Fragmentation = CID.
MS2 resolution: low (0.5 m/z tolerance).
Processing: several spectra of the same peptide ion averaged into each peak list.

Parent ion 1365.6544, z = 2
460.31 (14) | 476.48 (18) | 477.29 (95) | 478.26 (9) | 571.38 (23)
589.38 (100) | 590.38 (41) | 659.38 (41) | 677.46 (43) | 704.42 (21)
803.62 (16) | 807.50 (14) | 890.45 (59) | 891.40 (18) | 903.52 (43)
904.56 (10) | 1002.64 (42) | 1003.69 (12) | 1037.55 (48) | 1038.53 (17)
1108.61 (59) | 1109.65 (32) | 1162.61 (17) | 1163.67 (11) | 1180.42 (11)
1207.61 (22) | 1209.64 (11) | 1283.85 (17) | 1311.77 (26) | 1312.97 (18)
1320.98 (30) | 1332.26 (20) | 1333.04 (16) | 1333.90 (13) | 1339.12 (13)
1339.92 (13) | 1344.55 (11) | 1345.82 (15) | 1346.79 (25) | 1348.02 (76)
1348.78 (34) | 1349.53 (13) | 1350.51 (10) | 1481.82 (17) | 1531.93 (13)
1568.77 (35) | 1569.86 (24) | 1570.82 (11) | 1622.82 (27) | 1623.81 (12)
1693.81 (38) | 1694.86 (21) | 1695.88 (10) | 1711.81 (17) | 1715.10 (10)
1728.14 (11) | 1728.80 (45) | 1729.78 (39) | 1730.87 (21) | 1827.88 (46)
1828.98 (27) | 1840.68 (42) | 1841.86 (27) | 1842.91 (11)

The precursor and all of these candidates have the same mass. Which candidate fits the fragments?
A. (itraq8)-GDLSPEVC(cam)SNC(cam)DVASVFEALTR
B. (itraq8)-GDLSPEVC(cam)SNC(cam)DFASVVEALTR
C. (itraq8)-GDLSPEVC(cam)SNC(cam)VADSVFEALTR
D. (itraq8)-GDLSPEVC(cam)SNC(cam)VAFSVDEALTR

(itraq8)-GDLSPEVC(cam)SNC(cam)VAFSVDEALTR, option D.

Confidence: 99%
Annotation:
- y4, 460.31
- y5, 589.38
- y6, 704.42
- y8, 890.45
- y9, 1037.55
- y10, 1108.61
- y11, 1207.61
- y13, 1481.82
- y14, 1568.77
- y15, 1728.80
- y16, 1827.88
- b2, 477.29
- b4, 677.46
- b6, 903.52
- b7, 1002.64
- b8, 1162.61
- b12, 1622.82
- b13, 1693.81
- y5-H2O, 571.38
- y15-NH3, 1711.81
- b4-H2O, 659.38
- b10-H2O, 1345.82
- b10-NH3, 1346.79
- b2 M+1, 478.26
- y8 M+1, 891.40
- b6 M+1, 904.56
- b7 M+1, 1003.69
- y9 M+1, 1038.53
- y10 M+1, 1109.65
- b8 M+1, 1163.67
- y14 M+1, 1569.86
- b12 M+1, 1623.81
- b13 M+1, 1694.86
- y15 M+1, 1729.78
- y16 M+1, 1828.98